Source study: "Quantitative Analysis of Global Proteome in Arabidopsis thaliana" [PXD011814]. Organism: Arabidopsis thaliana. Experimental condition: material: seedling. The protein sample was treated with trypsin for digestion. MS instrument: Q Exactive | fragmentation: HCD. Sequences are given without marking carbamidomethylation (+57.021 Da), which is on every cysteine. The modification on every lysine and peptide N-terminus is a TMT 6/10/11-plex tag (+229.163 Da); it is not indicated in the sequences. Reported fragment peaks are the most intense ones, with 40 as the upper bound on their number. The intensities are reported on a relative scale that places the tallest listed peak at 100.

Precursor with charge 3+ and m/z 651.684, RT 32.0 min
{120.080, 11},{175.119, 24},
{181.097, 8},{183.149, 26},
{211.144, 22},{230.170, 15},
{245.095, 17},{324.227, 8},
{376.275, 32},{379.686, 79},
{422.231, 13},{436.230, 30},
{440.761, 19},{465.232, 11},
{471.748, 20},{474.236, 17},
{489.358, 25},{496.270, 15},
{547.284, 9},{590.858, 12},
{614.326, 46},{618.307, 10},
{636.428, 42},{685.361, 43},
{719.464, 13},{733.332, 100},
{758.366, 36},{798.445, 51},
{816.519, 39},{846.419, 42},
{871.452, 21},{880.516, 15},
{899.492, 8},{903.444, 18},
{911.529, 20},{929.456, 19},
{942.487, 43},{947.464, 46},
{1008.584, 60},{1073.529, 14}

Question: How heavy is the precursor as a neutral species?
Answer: From (m/z − 1.00728) × 3 we get 1952.030 Da.

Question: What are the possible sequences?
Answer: EHFDLAMPM[Oxidation]FLK (0.99)

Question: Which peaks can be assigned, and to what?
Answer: 120.080 -> imm(F), 230.170 -> cleaved tag, 376.275 -> y1, 379.686 -> b4++, 436.230 -> b5++, 440.761 -> y5++, 471.748 -> b6++, 489.358 -> y2, 496.270 -> b2, 636.428 -> y3, 719.464 -> y4-CH4SO, 758.366 -> b4, 816.519 -> y5-CH4SO, 871.452 -> b5, 880.516 -> y5, 942.487 -> b6, 1073.529 -> b7

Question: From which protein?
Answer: Expansin-A3 (EXPA3, O80932), residues 134 to 145 (shared; other genes: 1).